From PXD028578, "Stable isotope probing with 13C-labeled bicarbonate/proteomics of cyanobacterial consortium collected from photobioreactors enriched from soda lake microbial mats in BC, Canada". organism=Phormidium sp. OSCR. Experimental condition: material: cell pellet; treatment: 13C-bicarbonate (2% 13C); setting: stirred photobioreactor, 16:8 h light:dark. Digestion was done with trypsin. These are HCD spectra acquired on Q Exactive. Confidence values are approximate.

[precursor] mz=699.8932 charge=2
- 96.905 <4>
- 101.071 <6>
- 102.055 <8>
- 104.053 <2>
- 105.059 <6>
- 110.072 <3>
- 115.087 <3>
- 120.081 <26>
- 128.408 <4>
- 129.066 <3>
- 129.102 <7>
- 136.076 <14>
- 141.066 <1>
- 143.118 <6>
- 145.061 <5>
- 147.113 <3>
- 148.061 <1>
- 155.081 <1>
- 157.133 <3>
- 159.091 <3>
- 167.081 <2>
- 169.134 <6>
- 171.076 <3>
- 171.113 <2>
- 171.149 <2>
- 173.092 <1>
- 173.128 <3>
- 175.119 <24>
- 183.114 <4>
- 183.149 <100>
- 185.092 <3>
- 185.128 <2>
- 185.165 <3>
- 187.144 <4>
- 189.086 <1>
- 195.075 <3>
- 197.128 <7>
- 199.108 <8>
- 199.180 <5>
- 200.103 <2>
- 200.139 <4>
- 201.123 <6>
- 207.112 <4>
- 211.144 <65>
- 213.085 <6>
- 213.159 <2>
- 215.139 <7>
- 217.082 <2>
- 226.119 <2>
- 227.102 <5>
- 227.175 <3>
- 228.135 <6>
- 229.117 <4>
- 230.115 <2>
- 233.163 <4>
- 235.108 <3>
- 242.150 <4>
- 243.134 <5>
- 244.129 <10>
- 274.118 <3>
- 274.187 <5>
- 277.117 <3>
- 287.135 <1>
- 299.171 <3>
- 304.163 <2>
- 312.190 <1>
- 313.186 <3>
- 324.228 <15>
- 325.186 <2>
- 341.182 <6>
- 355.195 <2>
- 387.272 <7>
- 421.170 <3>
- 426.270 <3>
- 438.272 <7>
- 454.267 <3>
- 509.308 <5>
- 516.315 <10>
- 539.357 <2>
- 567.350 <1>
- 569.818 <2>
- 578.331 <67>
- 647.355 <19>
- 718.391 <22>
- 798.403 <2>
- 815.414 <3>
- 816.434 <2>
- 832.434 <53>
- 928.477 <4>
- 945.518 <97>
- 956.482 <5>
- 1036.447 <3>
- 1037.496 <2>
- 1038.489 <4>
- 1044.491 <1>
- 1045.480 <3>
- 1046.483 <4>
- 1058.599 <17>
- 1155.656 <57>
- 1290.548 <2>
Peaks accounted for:
- 102.06: immonium E
- 104.05: immonium M
- 145.06: b2+
- 169.13: internal VP-CO
- 175.12: y1+
- 183.15: internal PI-CO
- 185.17: internal IV-CO
- 197.13: internal VP
- 199.18: internal IL-CO
- 200.14: internal LN-CO
- 211.14: internal PI
- 213.16: internal IV
- 215.14: internal EI-CO
- 226.12: b3-H2O+
- 227.18: internal IL
- 228.14: internal LN
- 243.13: internal EI
- 244.13: b3+
- 274.19: y2+
- 299.17: internal LNA
- 313.19: a4+
- 324.23: internal PIL
- 341.18: b4+
- 387.27: y3+
- 426.27: a5+
- 438.27: internal PILN
- 454.27: b5+
- 509.31: internal PILNA
- 516.32: y4+
- 539.36: a6+
- 567.35: b6+
- 569.82: y10-NH3++
- 578.33: y10++
- 647.36: y5+
- 718.39: y6+
- 815.41: y7-NH3+
- 832.43: y7+
- 945.52: y8+
- 1058.60: y9+
- 1155.66: y10+
Sequences that fit:
#1 SGVPILNAMEIVR (secure, 99%)
Theoretical neutral mass: 1397.7701 Da
Error: +1.3 ppm
Share of listed intensity explained: 75%
Residues the ladder does not order: S1-G2